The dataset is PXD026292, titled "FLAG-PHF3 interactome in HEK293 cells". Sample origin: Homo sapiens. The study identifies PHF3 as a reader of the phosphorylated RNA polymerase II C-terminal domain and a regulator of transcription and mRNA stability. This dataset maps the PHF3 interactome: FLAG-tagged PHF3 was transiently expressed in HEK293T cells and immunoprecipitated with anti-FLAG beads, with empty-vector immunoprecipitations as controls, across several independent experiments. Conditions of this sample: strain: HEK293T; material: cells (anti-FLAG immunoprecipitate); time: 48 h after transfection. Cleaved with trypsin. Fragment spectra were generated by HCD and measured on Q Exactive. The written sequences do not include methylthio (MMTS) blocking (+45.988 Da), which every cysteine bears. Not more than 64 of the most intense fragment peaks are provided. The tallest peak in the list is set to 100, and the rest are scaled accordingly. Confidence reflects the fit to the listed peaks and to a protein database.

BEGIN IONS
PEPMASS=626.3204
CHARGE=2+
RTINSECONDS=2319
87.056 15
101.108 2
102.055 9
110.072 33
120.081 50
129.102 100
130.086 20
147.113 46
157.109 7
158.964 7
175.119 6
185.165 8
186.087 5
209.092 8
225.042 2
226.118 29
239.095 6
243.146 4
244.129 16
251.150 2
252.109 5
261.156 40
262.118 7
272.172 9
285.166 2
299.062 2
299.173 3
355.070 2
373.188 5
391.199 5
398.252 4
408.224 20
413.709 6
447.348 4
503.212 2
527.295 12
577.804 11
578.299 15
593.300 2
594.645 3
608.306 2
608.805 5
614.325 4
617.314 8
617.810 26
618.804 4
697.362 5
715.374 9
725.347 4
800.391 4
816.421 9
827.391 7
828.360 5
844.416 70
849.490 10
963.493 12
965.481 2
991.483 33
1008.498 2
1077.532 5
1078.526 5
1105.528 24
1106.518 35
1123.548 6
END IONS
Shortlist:
1. RQLESTEFNK - 99%
Mods: none
Elemental formula: C53H86N16O19
Monoisotopic mass: 1250.6255 Da
Precursor error: +0.6 ppm
Share of listed intensity explained: 70%
Source protein: PHD finger protein 3 (PHF3, Q92576)
Taxon: Homo sapiens
Neutral mass: 1250.626 Da
Peptide ends: one end was not made by the enzyme
Peak identities:
mz,ion
87.06,Imm-N
101.11,Imm-K
102.06,Imm-E
120.08,Imm-F
129.10,y1-H2O
130.09,y1-NH3
147.11,y1
243.15,y2-H2O
244.13,y2-NH3
261.16,y2
262.12,FN internal
285.17,b2
391.20,y3-NH3
398.25,b3
408.22,y3
413.71,b7-H2O^2+
527.30,b4
614.33,b5
617.31,parent-H2O^2+
617.81,parent-NH3^2+
697.36,b6-H2O
715.37,b6
725.35,y6
816.42,a7
827.39,b7-NH3
844.42,b7
963.49,a8
991.48,b8
1077.53,a9
1078.53,a9 isotope
1105.53,b9